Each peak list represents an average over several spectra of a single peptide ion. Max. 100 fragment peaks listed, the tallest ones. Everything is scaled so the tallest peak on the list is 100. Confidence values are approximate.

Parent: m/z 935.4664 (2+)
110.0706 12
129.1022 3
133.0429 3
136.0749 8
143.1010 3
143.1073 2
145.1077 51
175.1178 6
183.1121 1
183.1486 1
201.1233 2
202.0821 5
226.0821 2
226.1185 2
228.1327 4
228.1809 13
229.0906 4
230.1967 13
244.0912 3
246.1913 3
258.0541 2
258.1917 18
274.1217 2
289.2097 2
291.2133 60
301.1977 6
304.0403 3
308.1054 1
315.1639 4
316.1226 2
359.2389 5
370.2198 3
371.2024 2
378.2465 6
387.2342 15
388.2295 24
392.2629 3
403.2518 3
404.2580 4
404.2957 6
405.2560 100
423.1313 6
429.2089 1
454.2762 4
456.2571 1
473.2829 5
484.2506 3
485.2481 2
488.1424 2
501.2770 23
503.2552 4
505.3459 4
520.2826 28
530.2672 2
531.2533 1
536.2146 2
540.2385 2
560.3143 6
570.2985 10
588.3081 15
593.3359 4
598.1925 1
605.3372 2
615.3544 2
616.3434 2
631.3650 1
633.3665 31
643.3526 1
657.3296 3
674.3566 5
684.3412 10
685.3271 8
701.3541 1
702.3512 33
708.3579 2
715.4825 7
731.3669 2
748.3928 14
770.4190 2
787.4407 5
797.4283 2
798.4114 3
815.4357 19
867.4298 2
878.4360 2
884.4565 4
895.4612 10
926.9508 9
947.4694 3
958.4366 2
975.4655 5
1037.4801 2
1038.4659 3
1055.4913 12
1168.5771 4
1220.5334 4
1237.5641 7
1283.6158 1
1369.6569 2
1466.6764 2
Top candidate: (+144.10)-LENSNLC(+57.02)FDIDNK(+144.10)
Confidence: 99%
Alternatives: none found
Elemental formula: C74[13C]6H128N20[15N]2O27S | Matched intensity: 81% | Residues the ladder does not order: none
Explained peaks: 291.2133 is y1; 405.2560 is y2; 520.2826 is y3; 633.3665 is y4; 748.3928 is y5; 895.4612 is y6; 1055.4913 is y7; 1168.5771 is y8; 1369.6569 is y10; 685.3271 is y10^2+; 258.1917 is b1; 387.2342 is b2; 501.2770 is b3; 588.3081 is b4; 702.3512 is b5; 815.4357 is b6; 975.4655 is b7; 1237.5641 is b9; 388.2295 is y2-17; 503.2552 is y3-17; 615.3544 is y4-18; 616.3434 is y4-17; 731.3669 is y5-17; 878.4360 is y6-17; 1037.4801 is y7-18; 1038.4659 is y7-17; 1466.6764 is y11-17; 484.2506 is b3-17; 570.2985 is b4-18; 684.3412 is b5-18; 797.4283 is b6-18; 798.4114 is b6-17; 958.4366 is b7-17; 1220.5334 is b9-17; 230.1967 is a1; 359.2389 is a2; 473.2829 is a3; 560.3143 is a4; 674.3566 is a5; 787.4407 is a6; 947.4694 is a7; 926.9508 is precursor-17^2+; 202.0821 is int(NS); 226.0821 is int(EN-18); 228.1327 is int(NL); 244.0912 is int(EN); 274.1217 is int(LC(+57.02)); 308.1054 is int(C(+57.02)F); 315.1639 is int(SNL); 316.1226 is int(NSN); 423.1313 is int(C(+57.02)FD); 429.2089 is int(NSNL); 536.2146 is int(LC(+57.02)FD); 133.0429 is imm C(cam); 145.1077 is whole tag; 485.2481 is b3-17 isotope

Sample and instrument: Material from Plasmodium falciparum was analysed. The peptide ions were fragmented by HCD.